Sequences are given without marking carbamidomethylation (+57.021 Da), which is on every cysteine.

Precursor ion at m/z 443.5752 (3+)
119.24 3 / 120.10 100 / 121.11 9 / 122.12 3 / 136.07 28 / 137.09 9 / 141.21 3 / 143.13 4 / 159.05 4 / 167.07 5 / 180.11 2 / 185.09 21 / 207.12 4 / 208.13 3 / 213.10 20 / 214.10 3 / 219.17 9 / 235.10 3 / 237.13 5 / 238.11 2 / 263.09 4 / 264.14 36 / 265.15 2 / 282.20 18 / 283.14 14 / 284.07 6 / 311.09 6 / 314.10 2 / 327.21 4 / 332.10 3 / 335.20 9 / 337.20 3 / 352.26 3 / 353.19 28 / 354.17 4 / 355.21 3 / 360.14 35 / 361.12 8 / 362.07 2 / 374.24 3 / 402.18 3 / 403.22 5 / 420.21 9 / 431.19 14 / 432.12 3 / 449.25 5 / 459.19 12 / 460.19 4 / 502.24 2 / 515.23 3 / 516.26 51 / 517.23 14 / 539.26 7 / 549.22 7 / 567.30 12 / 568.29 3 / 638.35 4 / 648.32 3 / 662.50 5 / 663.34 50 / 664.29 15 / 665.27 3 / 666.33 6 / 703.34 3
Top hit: K(+8)APDFVFYAPR(+10) [99%]
Molecular formula: C52[13C]12H91N9[15N]6O15; Monoisotopic mass: 1327.7044 Da; Error: -0.5 ppm; Share of listed intensity explained: 62%
Peak labels:
185.09,y1
282.20,y2
353.19,y3
516.26,y4
663.34,y5
420.21,b4
567.30,b5
666.33,b6
167.07,y1-H2O
264.14,y2-H2O
335.20,y3-H2O
402.18,b4-H2O
403.22,b4-NH3
180.11,a2
120.10,imm(F)
136.07,imm(Y)
354.17,y3 M+1
517.23,y4 M+1
568.29,b5 M+1
664.29,y5 M+1

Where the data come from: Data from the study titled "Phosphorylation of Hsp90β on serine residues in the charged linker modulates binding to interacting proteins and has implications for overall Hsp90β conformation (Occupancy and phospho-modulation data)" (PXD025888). Sample: Homo sapiens. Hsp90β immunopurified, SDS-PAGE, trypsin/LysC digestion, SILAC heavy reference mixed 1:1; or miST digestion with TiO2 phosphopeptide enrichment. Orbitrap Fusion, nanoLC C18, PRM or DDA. The instrument was Orbitrap Fusion. MS2 resolution: low (0.5 m/z tolerance).